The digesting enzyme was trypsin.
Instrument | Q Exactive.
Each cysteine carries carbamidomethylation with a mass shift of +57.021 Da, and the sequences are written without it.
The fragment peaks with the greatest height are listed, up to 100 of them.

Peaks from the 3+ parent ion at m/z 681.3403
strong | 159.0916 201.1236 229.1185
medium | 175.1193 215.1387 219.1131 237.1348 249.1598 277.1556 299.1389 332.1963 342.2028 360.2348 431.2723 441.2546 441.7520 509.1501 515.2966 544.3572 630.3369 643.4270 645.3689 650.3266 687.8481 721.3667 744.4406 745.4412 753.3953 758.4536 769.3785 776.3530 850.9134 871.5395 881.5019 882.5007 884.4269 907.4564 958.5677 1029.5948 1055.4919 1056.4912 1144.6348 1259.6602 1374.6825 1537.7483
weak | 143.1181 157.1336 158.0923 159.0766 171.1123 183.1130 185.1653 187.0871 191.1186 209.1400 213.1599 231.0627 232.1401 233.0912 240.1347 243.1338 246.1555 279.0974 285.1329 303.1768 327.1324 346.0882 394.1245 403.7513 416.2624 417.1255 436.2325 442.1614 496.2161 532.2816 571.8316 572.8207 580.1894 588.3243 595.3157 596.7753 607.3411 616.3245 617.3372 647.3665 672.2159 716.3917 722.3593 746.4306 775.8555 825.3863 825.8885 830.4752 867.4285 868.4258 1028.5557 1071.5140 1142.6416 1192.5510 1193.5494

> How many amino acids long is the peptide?
A total of 18 residues.

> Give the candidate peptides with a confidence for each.
VEIYYDDDASLDVLAGRK
How sure: high
Close rivals: none

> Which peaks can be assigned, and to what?
159.0766 = internal AS; 185.1653 = internal VL-CO; 201.1236 = a2; 213.1599 = internal VL; 215.1387 = internal EI-CO; 229.1185 = b2; 231.0627 = internal DD; 243.1338 = internal EI; 249.1598 = internal IY-CO; 277.1556 = internal IY; 279.0974 = internal YD; 299.1389 = internal YY-CO; 327.1324 = internal YY; 342.2028 = b3; 346.0882 = internal DDD; 360.2348 = y3; 394.1245 = internal YDD; 417.1255 = internal DDDA; 431.2723 = y4; 442.1614 = internal YYD; 509.1501 = internal YDDD; 544.3572 = y5; 572.8207 = y11 2+; 630.3369 = y12 2+; 643.4270 = y6; 687.8481 = y13 2+; 758.4536 = y7; 769.3785 = y14 2+; 850.9134 = y15 2+; 871.5395 = y8; 907.4564 = y16 2+; 958.5677 = y9; 1144.6348 = y11; 1259.6602 = y12; 1374.6825 = y13; 1537.7483 = y14

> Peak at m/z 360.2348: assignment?
At m/z 360.2348: y3, corresponding to the last 3 residues (GRK), charge 1+.